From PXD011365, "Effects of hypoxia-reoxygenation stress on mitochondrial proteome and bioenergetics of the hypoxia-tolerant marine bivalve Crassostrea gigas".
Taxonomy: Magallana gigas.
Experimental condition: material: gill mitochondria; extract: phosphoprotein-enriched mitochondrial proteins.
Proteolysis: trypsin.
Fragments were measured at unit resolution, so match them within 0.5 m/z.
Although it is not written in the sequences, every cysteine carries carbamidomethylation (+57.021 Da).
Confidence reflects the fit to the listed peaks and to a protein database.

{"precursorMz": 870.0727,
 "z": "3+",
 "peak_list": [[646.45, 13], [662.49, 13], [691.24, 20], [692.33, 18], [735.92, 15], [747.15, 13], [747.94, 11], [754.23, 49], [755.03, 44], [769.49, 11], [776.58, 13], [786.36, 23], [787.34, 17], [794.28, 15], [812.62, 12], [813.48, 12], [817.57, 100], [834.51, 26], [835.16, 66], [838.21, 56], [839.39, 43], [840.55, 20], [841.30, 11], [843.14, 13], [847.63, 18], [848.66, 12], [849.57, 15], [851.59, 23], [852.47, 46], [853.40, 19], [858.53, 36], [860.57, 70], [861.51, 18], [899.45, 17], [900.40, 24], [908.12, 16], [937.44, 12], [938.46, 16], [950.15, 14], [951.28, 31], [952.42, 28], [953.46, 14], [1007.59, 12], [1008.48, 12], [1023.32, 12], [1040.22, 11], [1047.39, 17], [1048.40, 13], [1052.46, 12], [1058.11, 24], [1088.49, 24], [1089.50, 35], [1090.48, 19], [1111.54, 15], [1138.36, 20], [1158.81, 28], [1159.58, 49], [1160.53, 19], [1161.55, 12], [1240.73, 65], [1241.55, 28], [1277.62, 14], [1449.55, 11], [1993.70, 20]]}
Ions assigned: 794.28 [y(6)] | 1023.32 [y(8)] | 662.49 [y(11) 2+] | 900.40 [y(15) 2+] | 950.15 [y(16) 2+] | 1007.59 [y(17) 2+] | 1058.11 [y(18) 2+] | 1240.73 [y(21) 2+] | 908.12 [b(16) 2+] | 1111.54 [b(19) 2+] | 735.92 [y(12) 2+ or b(13) 2+] | 1138.36 [y(9) or b(10)]
Best match: KYSDTDVTEVFGKDNDEYDVLR [confident]
Mods: none; Chemical formula: C113H170N28O43; Monoisotopic mass: 2607.1977 Da; Precursor error: -0.5 ppm; Matched intensity: 16%; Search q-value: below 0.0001